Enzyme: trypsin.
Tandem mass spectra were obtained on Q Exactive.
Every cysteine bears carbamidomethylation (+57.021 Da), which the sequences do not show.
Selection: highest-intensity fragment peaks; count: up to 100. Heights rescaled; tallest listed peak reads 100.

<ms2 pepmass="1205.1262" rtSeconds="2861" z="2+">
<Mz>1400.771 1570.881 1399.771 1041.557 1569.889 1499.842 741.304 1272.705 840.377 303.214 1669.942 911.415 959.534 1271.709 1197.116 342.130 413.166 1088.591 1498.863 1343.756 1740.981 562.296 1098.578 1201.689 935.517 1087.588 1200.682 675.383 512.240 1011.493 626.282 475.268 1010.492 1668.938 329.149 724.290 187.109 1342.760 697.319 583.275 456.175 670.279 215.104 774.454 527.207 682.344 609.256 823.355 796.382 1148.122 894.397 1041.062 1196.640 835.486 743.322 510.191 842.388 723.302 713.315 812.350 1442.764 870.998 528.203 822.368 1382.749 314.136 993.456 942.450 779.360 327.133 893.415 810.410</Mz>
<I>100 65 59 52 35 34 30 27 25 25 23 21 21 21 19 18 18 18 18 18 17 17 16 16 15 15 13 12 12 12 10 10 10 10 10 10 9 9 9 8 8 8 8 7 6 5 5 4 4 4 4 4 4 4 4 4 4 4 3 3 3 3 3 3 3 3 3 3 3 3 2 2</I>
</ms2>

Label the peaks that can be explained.
303.214,y2
475.268,y4
562.296,y5
675.383,y6
774.454,y7
959.534,y9
1087.588,y10
1200.682,y11
1271.709,y12
1342.760,y13
1399.771,y14
1498.863,y15
1569.889,y16
1668.938,y17
1041.062,y21++
215.104,b2
329.149,b3
670.279,b6
741.304,b7
840.377,b8
911.415,b9
1010.492,b10
1382.749,y14-NH3
723.302,b7-H2O
724.290,b7-NH3
822.368,b8-H2O
823.355,b8-NH3
893.415,b9-H2O
894.397,b9-NH3
993.456,b10-NH3
187.109,a2
713.315,a7
1196.640,precursor-NH3++
327.133,internal NPD
342.130,internal PDE
456.175,internal NPDE
512.240,internal PDEAV
583.275,internal PDEAVA
1011.493,b10 13C
1088.591,y10 13C
1201.689,y11 13C
1272.705,y12 13C
1400.771,y14 13C
1570.881,y16 13C

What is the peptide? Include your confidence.
DVNPDEAVAVGAAIQGQVLSGDRK (prob. 0.99)

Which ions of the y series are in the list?
y2, y4, y5, y6, y7, y9, y10, y11, y12, y13, y14, y15, y16, y17 and y21.